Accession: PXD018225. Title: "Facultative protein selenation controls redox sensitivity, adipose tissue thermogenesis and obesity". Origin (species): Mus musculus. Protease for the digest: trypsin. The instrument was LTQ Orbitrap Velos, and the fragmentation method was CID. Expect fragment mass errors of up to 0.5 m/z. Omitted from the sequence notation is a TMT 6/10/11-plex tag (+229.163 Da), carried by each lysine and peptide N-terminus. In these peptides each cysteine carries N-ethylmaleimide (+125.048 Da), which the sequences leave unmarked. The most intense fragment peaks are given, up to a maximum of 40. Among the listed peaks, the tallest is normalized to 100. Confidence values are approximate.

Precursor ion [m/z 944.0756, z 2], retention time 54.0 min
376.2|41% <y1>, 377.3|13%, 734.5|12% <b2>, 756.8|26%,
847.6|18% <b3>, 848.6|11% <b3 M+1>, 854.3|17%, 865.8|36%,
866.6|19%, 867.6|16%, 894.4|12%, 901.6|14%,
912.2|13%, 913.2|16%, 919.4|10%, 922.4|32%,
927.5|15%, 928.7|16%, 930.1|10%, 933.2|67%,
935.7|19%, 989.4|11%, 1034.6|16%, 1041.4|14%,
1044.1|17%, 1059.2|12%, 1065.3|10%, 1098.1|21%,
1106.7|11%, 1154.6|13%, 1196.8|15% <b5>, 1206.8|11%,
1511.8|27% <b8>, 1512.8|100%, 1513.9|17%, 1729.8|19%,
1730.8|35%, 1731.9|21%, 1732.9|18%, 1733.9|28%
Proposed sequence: FKLWYTVDK
Confidence: 99%
Elemental formula: C84[13C]12H146N15[15N]3O20 | Calculated monoisotopic mass: 1886.1274 Da | Explained intensity: 15% | Backbone bonds with an ion: 4 of 8 | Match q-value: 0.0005 | Species: Mus musculus | Observed mass: 1886.137 Da | Order not fixed by the main ion series: F1-K2, W4-Y5, T6-D8